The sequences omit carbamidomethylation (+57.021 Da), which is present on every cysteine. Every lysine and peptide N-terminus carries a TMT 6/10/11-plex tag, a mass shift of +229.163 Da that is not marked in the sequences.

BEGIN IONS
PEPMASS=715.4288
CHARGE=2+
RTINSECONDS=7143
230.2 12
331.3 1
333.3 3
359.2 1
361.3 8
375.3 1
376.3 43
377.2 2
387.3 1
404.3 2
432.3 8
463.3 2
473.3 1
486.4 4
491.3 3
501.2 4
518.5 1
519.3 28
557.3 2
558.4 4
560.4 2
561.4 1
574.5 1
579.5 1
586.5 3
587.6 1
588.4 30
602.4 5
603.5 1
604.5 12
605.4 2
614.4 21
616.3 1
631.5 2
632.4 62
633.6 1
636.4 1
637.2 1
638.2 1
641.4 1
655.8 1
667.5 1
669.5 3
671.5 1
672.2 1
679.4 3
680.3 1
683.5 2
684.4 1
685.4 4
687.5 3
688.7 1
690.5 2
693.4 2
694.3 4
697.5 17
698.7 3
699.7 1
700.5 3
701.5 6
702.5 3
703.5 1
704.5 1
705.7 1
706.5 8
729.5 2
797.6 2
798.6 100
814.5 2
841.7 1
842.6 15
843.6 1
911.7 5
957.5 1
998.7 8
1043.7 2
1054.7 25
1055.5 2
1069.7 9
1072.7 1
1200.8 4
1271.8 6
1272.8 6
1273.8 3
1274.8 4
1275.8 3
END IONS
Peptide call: MASIPLPDK
Match probability: 99%
Mods: only the fixed ones | Molecular formula: C59[13C]8H114N12[15N]2O17S | Mass error: +1.0 ppm | Bond coverage: 7 of 8 | Source protein: Purine nucleoside phosphorylase (PNP, P00491) | Species: Homo sapiens | Order not fixed by the main ion series: P7-D8
Peaks accounted for: 798.6 [y5], 632.4 [b4], 376.3 [y1], 588.4 [y3], 519.3 [b3], 1054.7 [b8], 614.4 [b4-H2O], 842.6 [b6], 604.5 [a4], 1069.7 [y8], 432.3 [b2], 706.5 [p-H2O^2+], 361.3 [b1], 998.7 [y7], 501.2 [b3-H2O], 333.3 [a1], 683.5 [y4-H2O], 729.5 [b5], 377.2 [y1 13C], 1055.5 [b8 13C], 633.6 [b4 13C], 843.6 [b6 13C], 684.4 [y4-H2O 13C]

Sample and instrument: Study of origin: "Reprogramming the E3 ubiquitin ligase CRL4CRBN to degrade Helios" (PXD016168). Sample: Homo sapiens. Recorded for this sample: run type: fraction series; strain: Jurkat; material: cells; health: T-cell acute lymphoblastic leukemia cell line; time: 4 hours; tmt channels: vehicle (DMSO) x3, ALV1 1 µM, ALV2 1 µM; fraction: 16. The protease used was trypsin. MS/MS on Orbitrap Fusion Lumos, fragmentation by CID. Fragment masses are of low resolution, good to about 0.5 m/z.